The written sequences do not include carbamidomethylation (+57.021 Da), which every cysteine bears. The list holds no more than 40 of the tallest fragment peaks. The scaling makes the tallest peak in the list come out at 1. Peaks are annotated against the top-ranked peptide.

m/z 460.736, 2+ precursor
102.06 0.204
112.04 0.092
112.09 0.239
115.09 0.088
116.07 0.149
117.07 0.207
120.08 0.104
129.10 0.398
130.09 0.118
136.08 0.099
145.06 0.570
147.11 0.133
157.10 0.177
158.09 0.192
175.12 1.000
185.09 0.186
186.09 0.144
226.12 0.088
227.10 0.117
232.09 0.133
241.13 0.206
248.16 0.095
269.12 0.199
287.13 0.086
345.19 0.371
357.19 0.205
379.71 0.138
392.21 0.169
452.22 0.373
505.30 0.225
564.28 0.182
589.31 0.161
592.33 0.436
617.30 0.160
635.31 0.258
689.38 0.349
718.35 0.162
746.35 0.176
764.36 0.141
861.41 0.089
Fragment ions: 117.07 -> a2+, 129.10 -> y1-H2O+, 130.09 -> y1-NH3+, 145.06 -> b2+, 147.11 -> y1+, 232.09 -> b3+, 248.16 -> y2+, 345.19 -> y7++, 379.71 -> y8-H2O++, 392.21 -> y4+, 505.30 -> y5+, 592.33 -> y6+, 689.38 -> y7+
Rank 1: SGSPSLGSTK (confidence 0.99)
Molecular formula: C37H65N11O16
Calculated monoisotopic mass: 919.4611 Da
Share of listed intensity explained: 39%
Bonds covered: 7 of 9
From protein: Antitoxin SocA-like Panacea domain-containing protein (Synpcc7942_0762, Q31Q75)
Position in protein: 21-30
Organism: Synechococcus elongatus

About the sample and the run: Organism(s): Synechococcus elongatus PCC 7942 = FACHB-805. The study examines how thylakoid membranes and photosynthetic complexes are formed in the cyanobacterium Synechococcus elongatus PCC 7942. Thylakoid biogenesis was modulated by light: cultures were grown 14 days under growth light or high light, then the high-light culture was moved to low light for 5 days. Thylakoid membrane proteomes were compared across these stages by label-free quantification. Experimental condition: strain: PCC 7942; material: isolated thylakoid membranes; genotype: wild type; medium: BG11; treatment: growth light (40 µmol photons m-2 s-1); time: 14 days. Digested with trypsin. The peptides were measured on Q Exactive.